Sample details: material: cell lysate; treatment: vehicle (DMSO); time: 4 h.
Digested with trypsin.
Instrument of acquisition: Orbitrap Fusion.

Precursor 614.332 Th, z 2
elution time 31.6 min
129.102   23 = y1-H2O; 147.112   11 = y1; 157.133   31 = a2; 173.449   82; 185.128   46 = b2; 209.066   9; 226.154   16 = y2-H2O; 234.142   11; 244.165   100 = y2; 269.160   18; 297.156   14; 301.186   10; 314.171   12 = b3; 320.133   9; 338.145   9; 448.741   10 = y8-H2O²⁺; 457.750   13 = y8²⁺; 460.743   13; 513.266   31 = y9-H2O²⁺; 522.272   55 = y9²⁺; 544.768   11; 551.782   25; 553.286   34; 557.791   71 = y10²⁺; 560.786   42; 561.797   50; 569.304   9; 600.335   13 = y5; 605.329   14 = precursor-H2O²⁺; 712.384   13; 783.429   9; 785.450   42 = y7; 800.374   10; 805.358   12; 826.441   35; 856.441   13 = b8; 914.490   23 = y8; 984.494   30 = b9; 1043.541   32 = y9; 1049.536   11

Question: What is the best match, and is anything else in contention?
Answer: LAEEGKEVQPK
Certainty: 99%
Also possible: none

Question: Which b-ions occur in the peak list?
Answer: b2, b3, b8 and b9.

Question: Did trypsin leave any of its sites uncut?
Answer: Count: 1. Location: after K6.

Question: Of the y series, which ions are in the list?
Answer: y1, y2, y5, y7, y8, y9 and y10.

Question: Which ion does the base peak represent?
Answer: The ion y2 accounts for m/z 244.165: the last 2 residues (PK), charge 1+.